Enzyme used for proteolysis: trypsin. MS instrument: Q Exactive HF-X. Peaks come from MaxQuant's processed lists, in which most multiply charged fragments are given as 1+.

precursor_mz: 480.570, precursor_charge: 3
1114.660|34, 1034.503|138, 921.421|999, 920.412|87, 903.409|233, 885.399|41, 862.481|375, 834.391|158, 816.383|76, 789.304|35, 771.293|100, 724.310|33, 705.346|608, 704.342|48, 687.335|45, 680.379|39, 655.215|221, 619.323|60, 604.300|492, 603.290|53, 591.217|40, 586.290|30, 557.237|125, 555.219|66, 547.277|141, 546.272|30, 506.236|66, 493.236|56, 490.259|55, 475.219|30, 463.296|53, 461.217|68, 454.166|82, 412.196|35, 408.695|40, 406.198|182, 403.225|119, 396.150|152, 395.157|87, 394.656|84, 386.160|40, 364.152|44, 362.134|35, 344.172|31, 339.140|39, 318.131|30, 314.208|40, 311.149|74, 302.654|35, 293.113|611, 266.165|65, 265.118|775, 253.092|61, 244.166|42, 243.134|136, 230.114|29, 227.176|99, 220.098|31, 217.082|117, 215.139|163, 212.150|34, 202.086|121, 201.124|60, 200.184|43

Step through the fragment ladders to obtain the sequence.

The precursor's neutral mass is 1438.688 Da, given m/z 480.570 and charge 3+.

The y series is read from the C-terminus and starts from water plus a proton (19.018):
y 266.165: +247.147 = residues left unassigned
y 403.225: +137.060 = H
y 490.259: +87.034 = S
y 547.277: +57.018 = G
y 604.300: +57.023 = G
y 705.346: +101.046 = T
y 834.391: +129.045 = E
y 921.421: +87.030 = S
y 1034.503: +113.082 = L/I
From the end of the y ladder to the whole peptide (MH+): 405.19 = residues left unassigned

b-ion ladder, read starting at the N-terminus, from a single proton (1.007):
b2 293.113: +292.106 = tentatively E + Y, order unknown
b3 406.198: +113.085 = L/I

Partial sequence: <292.106>LLSETGGSH<247.147>. Leu and Ile weigh the same, so both are written L.

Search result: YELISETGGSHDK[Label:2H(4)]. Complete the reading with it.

- YE: calculated 292.106, observed 292.106
- DK[Label:2H(4)]: calculated 247.147, observed 247.147
The whole peptide comes to 1438.688 Da, against 1438.688 measured.

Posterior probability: 99%
Peak labels: 201.124 (int(IS)) | 215.139 (int(EL-CO)) | 217.082 (int(SE)) | 227.176 (int(LI)) | 243.134 (int(EL)) | 253.092 (int(HD)) | 265.118 (a2) | 266.165 (y2) | 293.113 (b2) | 302.654 (y6^2) | 314.208 (int(LIS)) | 318.131 (int(SET)) | 339.140 (int(GGSH)) | 344.172 (y7-H2O^2) | 403.225 (y3) | 406.198 (b3) | 408.695 (y8-H2O^2) | 461.217 (y9^2) | 490.259 (y4) | 547.277 (y5) | 586.290 (y6-H2O) | 604.300 (y6) | 687.335 (y7-H2O) | 705.346 (y7) | 816.383 (y8-H2O) | 834.391 (y8) | 903.409 (y9-H2O) | 921.421 (y9) | 1034.503 (y10)